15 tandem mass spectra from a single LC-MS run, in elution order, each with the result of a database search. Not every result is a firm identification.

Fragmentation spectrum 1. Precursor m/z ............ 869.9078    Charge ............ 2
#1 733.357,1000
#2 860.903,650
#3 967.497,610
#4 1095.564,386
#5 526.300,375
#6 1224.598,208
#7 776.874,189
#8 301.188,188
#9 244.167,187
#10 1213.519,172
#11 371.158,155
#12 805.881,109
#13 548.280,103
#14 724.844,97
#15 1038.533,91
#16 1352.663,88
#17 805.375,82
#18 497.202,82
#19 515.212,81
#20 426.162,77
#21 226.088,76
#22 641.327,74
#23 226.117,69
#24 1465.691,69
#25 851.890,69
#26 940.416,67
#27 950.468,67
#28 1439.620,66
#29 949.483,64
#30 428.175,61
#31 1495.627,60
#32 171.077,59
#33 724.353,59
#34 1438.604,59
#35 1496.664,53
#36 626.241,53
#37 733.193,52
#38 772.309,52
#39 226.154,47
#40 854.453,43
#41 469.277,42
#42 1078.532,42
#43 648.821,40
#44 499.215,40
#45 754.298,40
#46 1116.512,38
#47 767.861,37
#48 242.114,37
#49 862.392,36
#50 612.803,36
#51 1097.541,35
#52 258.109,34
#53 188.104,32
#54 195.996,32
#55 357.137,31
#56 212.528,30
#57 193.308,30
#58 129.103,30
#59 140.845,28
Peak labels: 129.103: y1-H2O, 171.077: int. P(+15.99)G, 226.117: int. GPA, 226.154: y2-H2O, 242.114: int. P(+15.99)GA, 244.167: y2, 258.109: int. GSP(+15.99), 301.188: y3, 371.158: int. P(+15.99)GAE, 426.162: b5-H2O, 469.277: y5, 497.202: b6-H2O, 499.215: int. P(+15.99)GAEGA, 515.212: b6, 526.300: y6, 548.280: y12 2+, 612.803: y13 2+, 626.241: b7-H2O, 641.327: y7, 724.353: y16-H2O 2+, 724.844: y16-NH3 2+, 733.357: y16 2+, 754.298: b9-H2O, 767.861: y17-H2O 2+, 772.309: b9, 776.874: y17 2+, 805.375: y18 2+, 805.881: y18 2+ isotope, 854.453: y9, 860.903: precursor-H2O 2+, 949.483: y10-H2O, 950.468: y10-NH3, 967.497: y10, 1038.533: y11, 1078.532: y12-NH3, 1095.564: y12, 1213.519: b13, 1224.598: y13, 1352.663: y15, 1438.604: b16, 1465.691: y16, 1495.627: b17
Likeliest peptide: EGSP(+15.99)GAEGAP(+15.99)GRDGPAGPK
ID confidence: 75%
Other candidates: -
Precursor neutral mass: 1737.801 Da

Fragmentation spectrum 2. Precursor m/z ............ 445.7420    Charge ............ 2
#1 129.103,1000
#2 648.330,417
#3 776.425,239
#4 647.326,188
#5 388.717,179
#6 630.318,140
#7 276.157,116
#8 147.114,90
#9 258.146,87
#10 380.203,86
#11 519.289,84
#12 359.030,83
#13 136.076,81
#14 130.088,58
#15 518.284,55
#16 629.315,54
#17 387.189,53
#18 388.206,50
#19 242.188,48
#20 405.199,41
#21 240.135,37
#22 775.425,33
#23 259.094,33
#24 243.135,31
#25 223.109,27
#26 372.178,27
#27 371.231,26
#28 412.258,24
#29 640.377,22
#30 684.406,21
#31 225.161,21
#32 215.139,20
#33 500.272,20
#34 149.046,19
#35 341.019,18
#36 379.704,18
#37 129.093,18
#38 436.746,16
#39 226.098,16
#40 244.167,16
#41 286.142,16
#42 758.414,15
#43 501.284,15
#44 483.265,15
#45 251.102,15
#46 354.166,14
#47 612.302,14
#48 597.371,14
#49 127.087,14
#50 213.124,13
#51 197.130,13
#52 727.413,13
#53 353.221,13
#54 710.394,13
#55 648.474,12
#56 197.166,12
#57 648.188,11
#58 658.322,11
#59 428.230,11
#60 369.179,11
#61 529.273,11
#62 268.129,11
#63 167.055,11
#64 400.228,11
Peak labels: 129.103: y1-H2O, 130.088: y1-NH3, 136.076: imm(Y), 147.114: y1, 244.167: y2, 412.258: y4, 597.371: y6, 684.406: y7
Likeliest peptide: (+43.01)-YSGKPAPK
ID confidence: 40%
Other candidates: YSGK(+43.01)PAPK (5%)
The site of the modification is ambiguous.
Precursor neutral mass: 889.469 Da

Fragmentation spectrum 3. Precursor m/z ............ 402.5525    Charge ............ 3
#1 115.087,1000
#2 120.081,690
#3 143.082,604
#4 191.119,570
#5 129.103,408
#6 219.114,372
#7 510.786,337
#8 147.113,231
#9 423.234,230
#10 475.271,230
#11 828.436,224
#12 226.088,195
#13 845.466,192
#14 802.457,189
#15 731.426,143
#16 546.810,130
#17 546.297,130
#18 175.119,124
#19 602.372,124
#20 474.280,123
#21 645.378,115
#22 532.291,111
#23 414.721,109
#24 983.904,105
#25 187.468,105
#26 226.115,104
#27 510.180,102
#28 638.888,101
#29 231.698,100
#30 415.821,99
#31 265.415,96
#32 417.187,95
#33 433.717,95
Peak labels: 120.081: imm(F), 129.103: y1-H2O, 147.113: y1, 474.280: y4, 475.271: y8 2+, 510.786: y9 2+, 546.297: y10 2+, 602.372: y5, 731.426: y6, 802.457: y7
Likeliest peptide: (+43.01)-AAAFAEKNRGK
ID confidence: 40%
Other candidates: AAAFAEK(+43.01)NRGK (35%)
The site of the modification is ambiguous.
Precursor neutral mass: 1204.636 Da

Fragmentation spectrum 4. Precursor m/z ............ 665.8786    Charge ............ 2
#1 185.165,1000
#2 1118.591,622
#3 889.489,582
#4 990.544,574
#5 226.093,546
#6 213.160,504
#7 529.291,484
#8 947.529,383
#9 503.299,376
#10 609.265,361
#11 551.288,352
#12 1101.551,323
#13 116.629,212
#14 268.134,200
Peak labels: 185.165: a2, 213.160: b2, 503.299: y4, 529.291: b5, 551.288: y9-NH3 2+, 889.489: y7, 990.544: y8, 1101.551: y9-NH3, 1118.591: y9
Likeliest peptide: LVQTSQK(+43.01)NTLR
ID confidence: 85%
Other candidates: -
Chemical formula: C55H99N19O19; Precursor neutral mass: 1329.743 Da

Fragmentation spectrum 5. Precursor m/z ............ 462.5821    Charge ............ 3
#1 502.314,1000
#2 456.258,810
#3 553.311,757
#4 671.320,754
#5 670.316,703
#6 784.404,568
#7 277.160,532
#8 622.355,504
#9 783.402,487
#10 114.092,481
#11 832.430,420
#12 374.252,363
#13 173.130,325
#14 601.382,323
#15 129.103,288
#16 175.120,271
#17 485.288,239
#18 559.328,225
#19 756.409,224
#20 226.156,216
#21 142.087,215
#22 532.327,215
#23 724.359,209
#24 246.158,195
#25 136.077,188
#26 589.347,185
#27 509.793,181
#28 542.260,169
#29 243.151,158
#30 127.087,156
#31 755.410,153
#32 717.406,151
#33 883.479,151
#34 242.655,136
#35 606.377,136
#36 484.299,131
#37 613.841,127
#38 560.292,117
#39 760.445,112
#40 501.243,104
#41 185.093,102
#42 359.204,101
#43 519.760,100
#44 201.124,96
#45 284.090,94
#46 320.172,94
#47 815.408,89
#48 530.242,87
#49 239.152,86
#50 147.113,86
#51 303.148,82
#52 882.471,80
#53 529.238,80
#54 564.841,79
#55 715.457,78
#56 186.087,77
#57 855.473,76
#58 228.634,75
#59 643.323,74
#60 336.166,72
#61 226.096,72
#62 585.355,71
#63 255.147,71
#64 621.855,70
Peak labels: 136.077: imm(Y), 175.120: y1, 228.634: y4 2+, 255.147: y2-NH3, 277.160: y5 2+, 303.148: b2-NH3, 320.172: b2, 359.204: y3, 456.258: y4, 532.327: b4, 553.311: y5, 589.347: b5, 717.406: b6, 815.408: b7-NH3, 832.430: b7
Likeliest peptide: YRIVGQDPPSPR at M+1
ID confidence: 90%
Other candidates: -
Chemical formula: C61H97N19O18; Source protein: Desmocollin-2-like isoform X1 (LOC110087251, A0A6J0UWW8); Organism: Pogona vitticeps; Precursor neutral mass: 1384.724 Da (M+1 peak)

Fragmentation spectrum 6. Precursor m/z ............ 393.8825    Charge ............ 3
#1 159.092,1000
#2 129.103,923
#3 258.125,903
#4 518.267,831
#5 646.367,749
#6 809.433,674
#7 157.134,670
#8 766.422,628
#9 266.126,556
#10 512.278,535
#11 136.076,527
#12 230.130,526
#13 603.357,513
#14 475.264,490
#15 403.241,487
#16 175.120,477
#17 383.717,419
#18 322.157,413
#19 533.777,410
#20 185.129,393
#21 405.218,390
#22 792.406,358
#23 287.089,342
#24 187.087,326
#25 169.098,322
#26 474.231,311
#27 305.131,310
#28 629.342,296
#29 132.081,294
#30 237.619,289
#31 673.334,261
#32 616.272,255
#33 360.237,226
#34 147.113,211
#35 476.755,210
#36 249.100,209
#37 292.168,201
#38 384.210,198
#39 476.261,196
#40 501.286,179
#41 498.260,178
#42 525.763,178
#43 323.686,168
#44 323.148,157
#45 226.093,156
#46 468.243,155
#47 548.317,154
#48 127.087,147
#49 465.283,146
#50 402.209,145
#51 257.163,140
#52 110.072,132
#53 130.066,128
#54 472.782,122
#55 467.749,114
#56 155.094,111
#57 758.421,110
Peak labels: 136.076: imm(Y), 157.134: a2, 159.092: imm(W), 175.120: y1, 185.129: b2, 323.686: y5 2+, 360.237: y3, 405.218: y6 2+, 475.264: y4, 498.260: y7 2+, 533.777: y8 2+, 629.342: y5-NH3, 646.367: y5, 792.406: y6-NH3, 809.433: y6
Likeliest peptide: IAWYK(+43.01)DGKR
ID confidence: 65%
Other candidates: IAWYKDGK(+43.01)R (20%)
The site of the modification is ambiguous.
Source protein: Titin (TTN, A0ABM5EUM0); Organism: Pogona vitticeps; Precursor neutral mass: 1178.626 Da

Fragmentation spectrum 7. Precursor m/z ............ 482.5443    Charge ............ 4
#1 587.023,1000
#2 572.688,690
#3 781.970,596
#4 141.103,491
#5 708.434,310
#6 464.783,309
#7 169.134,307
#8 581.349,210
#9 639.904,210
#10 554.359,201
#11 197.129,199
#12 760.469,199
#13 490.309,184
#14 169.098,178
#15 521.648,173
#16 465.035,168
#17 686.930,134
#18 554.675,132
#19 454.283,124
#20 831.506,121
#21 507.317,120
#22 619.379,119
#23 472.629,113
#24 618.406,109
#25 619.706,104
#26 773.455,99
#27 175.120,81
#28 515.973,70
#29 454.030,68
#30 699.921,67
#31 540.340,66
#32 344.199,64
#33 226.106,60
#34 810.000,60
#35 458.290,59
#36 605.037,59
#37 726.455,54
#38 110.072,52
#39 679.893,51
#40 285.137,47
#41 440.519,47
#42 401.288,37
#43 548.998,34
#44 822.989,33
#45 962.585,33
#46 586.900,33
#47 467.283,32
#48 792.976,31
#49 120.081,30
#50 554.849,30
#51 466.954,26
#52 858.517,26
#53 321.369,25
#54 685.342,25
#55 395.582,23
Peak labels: 110.072: imm(H), 120.081: imm(F), 141.103: a2, 169.098: b2, 169.134: int. PV-CO, 175.120: y1, 197.129: int. PV, 285.137: int. FH, 344.199: int. PVF, 401.288: y3, 440.519: y14 4+, 464.783: y15 4+, 465.035: y15 4+ isotope, 472.629: y11 3+, 490.309: y8 2+, 521.648: y12 3+, 554.359: y9 2+, 554.675: y13 3+, 587.023: y14 3+, 619.379: y15 3+, 639.904: y10 2+, 699.921: y11-NH3 2+, 708.434: y11 2+, 726.455: y6, 773.455: y12-NH3 2+, 781.970: y12 2+, 822.989: y13-NH3 2+, 831.506: y13 2+, 962.585: y8-NH3
Likeliest peptide: APPVFHK(+43.01)KPRPVEILR
ID confidence: 80%
Other candidates: APPVFHKK(+43.01)PRPVEILR (5%)
The site of the modification is ambiguous.
Source protein: Titin (TTN, A0ABM5EUM0); Organism: Pogona vitticeps; Precursor neutral mass: 1926.148 Da

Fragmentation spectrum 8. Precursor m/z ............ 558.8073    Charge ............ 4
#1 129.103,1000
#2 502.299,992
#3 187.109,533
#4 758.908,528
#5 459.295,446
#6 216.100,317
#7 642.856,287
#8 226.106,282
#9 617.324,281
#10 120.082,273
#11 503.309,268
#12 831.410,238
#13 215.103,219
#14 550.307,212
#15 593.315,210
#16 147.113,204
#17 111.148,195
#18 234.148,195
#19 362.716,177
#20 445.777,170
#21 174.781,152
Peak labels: 129.103: y1-H2O, 147.113: y1, 187.109: int. VD-CO, 215.103: int. VD, 216.100: b2, 234.148: y2, 502.299: y4, 617.324: y5, 642.856: b12-H2O 2+, 758.908: b14 2+, 831.410: y7
Likeliest peptide: NTGIKKPDYLATVDVDPK(+43.01)SK
ID confidence: 40%
Other candidates: -
Precursor neutral mass: 2231.200 Da

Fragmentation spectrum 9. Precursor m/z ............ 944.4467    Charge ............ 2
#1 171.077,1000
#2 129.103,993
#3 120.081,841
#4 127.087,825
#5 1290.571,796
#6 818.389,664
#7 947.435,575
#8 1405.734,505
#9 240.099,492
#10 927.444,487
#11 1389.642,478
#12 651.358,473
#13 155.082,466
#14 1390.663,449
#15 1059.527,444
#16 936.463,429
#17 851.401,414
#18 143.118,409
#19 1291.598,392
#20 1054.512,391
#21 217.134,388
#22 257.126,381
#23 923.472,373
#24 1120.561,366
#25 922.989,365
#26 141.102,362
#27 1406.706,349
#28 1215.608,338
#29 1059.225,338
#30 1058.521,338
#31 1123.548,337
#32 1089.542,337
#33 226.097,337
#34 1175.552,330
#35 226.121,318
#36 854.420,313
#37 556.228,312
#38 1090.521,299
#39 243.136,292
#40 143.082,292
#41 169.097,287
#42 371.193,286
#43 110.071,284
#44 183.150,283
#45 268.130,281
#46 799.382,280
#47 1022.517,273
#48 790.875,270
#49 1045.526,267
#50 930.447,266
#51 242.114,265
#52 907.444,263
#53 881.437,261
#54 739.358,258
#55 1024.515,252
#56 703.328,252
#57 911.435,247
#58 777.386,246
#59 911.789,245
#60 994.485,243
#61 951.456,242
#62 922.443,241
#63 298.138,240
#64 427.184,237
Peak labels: 129.103: y1-H2O, 243.136: b2, 371.193: b3, 818.389: y7, 947.435: y8, 1175.552: y10, 1290.571: y11, 1389.642: y12
Likeliest peptide: LEQQVDDLEGS(+27.99)LEQEK
ID confidence: 35%
Other candidates: -
Precursor neutral mass: 1886.879 Da

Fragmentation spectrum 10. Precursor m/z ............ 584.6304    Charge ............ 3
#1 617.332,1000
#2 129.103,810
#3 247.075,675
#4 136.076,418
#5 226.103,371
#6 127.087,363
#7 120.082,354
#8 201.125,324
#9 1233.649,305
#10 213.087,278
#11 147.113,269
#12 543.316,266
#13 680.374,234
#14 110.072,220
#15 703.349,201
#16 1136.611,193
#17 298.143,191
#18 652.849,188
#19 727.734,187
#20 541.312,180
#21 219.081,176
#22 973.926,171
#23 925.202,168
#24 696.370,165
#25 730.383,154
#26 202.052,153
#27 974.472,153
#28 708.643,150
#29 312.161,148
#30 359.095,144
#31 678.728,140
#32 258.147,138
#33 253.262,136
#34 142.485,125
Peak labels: 110.072: imm(H), 129.103: y1-H2O, 147.113: y1, 201.125: int. IS, 213.087: int. PD, 219.081: a2, 247.075: b2, 543.316: y5, 617.332: y11 2+, 652.849: y12 2+, 680.374: y6, 696.370: y13 2+, 1136.611: y10, 1233.649: y11
Likeliest peptide: MDISAPDVELHGPELK at M+1
ID confidence: 99%
Other candidates: -
Chemical formula: C76H123N19O26S; Source protein: Neuroblast differentiation-associated protein AHNAK (AHNAK, A0ABM5F573); Organism: Pogona vitticeps; Precursor neutral mass: 1750.869 Da (M+1 peak)

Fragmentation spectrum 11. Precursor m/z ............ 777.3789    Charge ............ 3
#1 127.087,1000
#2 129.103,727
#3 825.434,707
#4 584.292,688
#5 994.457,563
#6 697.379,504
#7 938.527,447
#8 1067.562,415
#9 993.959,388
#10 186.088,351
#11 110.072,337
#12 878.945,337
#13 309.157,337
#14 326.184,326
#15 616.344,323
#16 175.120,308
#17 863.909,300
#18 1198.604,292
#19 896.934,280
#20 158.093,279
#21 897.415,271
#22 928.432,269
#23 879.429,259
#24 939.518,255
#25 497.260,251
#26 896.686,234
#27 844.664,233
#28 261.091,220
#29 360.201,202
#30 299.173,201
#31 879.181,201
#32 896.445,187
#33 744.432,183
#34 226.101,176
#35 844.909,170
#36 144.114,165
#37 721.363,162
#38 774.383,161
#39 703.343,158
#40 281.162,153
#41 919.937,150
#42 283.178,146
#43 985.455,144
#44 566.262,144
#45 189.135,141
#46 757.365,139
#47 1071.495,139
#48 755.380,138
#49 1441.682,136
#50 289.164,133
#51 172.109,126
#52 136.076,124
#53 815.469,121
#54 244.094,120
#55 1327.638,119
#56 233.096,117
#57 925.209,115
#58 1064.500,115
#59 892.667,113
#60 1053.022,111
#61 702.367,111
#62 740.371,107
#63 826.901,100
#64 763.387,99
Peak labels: 110.072: imm(H), 129.103: y1-H2O, 144.114: a1, 283.178: b2-NH3, 584.292: y5, 697.379: y6, 721.363: y12 2+, 825.434: y7, 826.901: y14-NH3 2+, 938.527: y8, 1067.562: y9, 1071.495: y18-NH3 2+, 1198.604: y10, 1327.638: y11, 1441.682: y12
Likeliest peptide: K(+43.01)KMETDLNEMEIQLDHANK
ID confidence: 30%
Other candidates: KK(+43.01)METDLNEMEIQLDHANK (10%)
The site of the modification is ambiguous.
Precursor neutral mass: 2329.115 Da

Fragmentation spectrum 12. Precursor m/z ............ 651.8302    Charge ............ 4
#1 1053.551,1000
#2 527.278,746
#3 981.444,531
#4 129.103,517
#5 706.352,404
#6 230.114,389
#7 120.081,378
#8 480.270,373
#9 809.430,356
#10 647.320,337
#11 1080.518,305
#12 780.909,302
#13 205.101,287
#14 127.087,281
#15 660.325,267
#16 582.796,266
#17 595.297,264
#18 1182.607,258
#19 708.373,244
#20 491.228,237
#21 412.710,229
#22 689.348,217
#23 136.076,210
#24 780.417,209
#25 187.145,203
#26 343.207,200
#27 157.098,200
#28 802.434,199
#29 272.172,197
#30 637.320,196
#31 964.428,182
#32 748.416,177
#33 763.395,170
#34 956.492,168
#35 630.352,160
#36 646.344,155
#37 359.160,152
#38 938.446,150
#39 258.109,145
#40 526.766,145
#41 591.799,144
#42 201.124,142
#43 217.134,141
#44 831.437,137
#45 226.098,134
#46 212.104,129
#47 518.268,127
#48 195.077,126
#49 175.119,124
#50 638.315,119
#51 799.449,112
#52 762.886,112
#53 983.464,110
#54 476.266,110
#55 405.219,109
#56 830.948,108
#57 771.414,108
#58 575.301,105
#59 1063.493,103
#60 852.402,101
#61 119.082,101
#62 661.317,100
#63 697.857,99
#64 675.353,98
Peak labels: 120.081: imm(F), 136.076: imm(Y), 175.119: y1, 205.101: a2, 212.104: int. TQ-H2O, 230.114: int. TQ, 258.109: int. QE, 272.172: y2, 343.207: y3, 359.160: int. TQE, 405.219: y7 2+, 480.270: y4, 491.228: b7 2+, 518.268: y9-H2O 2+, 527.278: y9 2+, 582.796: y10-H2O 2+, 591.799: y10 2+, 595.297: y5, 647.320: precursor-H2O 4+, 689.348: b5, 706.352: y12 2+, 708.373: y6, 762.886: y13 2+, 809.430: y7, 852.402: b6, 956.492: y8, 964.428: b7-NH3, 981.444: b7, 1053.551: y9, 1063.493: b8-NH3, 1080.518: b8, 1182.607: y10
Likeliest peptide: TMERK(+43.01)YEVLTQEPFTLDHAPR
ID confidence: 85%
Other candidates: -
Chemical formula: C114H178N32O36S; Source protein: Titin (TTN, A0ABM5EUM0); Organism: Pogona vitticeps; Precursor neutral mass: 2603.292 Da

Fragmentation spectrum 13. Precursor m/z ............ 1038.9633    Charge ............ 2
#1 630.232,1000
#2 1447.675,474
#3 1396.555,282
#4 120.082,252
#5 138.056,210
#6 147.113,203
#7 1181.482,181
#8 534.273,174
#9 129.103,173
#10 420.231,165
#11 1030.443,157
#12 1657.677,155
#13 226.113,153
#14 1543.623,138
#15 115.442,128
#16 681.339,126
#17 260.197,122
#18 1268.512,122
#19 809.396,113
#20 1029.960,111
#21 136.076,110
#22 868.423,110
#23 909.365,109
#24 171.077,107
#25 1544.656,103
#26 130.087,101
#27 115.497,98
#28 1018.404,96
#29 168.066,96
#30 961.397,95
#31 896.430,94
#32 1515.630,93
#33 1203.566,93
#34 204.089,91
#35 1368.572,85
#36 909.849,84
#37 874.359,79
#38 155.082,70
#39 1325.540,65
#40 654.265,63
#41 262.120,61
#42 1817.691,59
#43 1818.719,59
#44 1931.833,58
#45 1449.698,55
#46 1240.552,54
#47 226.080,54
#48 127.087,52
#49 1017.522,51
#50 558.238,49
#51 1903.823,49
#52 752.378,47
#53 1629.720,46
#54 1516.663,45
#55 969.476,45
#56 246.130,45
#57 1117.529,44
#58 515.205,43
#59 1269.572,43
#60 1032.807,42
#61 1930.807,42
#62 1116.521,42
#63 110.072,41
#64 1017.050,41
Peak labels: 120.082: imm(F), 129.103: y1-H2O, 130.087: y1-NH3, 136.076: imm(Y), 147.113: y1, 260.197: y2, 262.120: int. FN, 420.231: y3, 515.205: b4, 534.273: y4, 630.232: b5, 654.265: b12-H2O 2+, 681.339: y5, 752.378: y6, 809.396: y7, 874.359: b7, 896.430: y8, 909.365: b16 2+, 961.397: b8, 1018.404: b9, 1029.960: precursor-H2O 2+, 1030.443: precursor-NH3 2+, 1116.521: y10, 1117.529: y10 isotope, 1181.482: b10, 1203.566: y11, 1268.512: b11, 1325.540: b12, 1368.572: a13, 1396.555: b13, 1447.675: y13, 1515.630: a14, 1543.623: b14, 1544.656: y14-H2O, 1657.677: b15, 1817.691: b16, 1930.807: b17
Likeliest peptide: C(+57.02)TRN(-17.03)DPFSGYSGAFNC(+57.02)LK
ID confidence: 40%
Other candidates: -
Precursor neutral mass: 2075.912 Da

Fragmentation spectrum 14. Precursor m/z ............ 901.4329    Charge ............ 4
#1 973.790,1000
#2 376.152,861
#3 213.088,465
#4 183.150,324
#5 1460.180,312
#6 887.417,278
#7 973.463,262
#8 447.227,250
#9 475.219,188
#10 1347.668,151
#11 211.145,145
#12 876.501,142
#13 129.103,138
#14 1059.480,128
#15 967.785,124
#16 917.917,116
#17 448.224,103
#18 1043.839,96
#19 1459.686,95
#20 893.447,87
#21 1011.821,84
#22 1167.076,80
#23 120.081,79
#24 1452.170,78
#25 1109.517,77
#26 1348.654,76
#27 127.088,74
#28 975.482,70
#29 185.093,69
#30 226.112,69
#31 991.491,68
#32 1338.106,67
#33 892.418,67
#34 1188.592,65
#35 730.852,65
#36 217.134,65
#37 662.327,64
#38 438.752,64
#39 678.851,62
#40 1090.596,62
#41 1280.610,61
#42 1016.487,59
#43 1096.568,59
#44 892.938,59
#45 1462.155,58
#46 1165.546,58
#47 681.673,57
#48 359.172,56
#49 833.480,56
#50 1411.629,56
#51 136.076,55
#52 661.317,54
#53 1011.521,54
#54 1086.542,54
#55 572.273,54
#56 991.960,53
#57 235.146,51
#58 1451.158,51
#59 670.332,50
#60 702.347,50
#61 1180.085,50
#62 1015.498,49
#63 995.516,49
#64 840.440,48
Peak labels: 120.081: imm(F), 129.103: y1-H2O, 136.076: imm(Y), 185.093: a2, 213.088: b2, 359.172: int. PFN, 376.152: b3, 447.227: a4, 475.219: b4, 572.273: b5, 661.317: y5, 702.347: int. PFNTEL, 887.417: y7, 973.463: y24 3+, 1015.498: y8, 1059.480: y17 2+, 1086.542: y9, 1165.546: y19 2+, 1280.610: y21 2+, 1451.158: y24-NH3 2+, 1459.686: y24 2+, 1460.180: y24 2+ isotope
Likeliest peptide: PDYVPIPFNTELVHFHADYC(+57.02)TAKPEEQQEK
ID confidence: 90%
Other candidates: -
Chemical formula: C163H236N40O51S; Source protein: Alpha-fetoprotein-like (LOC110089918, A0A6J0V7Y0); Organism: Pogona vitticeps; Precursor neutral mass: 3601.702 Da

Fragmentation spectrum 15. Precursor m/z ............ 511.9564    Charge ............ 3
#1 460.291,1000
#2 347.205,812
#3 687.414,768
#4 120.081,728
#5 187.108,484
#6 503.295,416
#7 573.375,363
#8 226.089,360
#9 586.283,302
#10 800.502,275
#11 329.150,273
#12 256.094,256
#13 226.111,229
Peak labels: 120.081: imm(F), 256.094: b3-H2O, 347.205: y3, 460.291: y4, 573.375: y5, 586.283: b6, 687.414: y6, 800.502: y7
Likeliest peptide: GTDVNVFINILATR at M+1
ID confidence: 90%
Other candidates: -
Chemical formula: C68H113N19O21; Source protein: Annexin (ANXA1, A0ABM5FSE0); Organism: Pogona vitticeps; Precursor neutral mass: 1532.847 Da (M+1 peak)

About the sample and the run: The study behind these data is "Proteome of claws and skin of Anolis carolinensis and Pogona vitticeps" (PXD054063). Organisms in this study: Anolis carolinensis and Pogona vitticeps. The study tests whether genes linked to claws (hair keratin homologs and epidermal differentiation complex genes EDYM1 and EDCCs) are expressed as proteins in lizard claws. Claws or claw-bearing toes and skin of the green anole and bearded dragon were compared by shotgun proteomics. Sample details: material: back skin. Proteins were subjected to digestion with trypsin. Acquisition details: instrument Orbitrap Exploris 480, fragmentation HCD.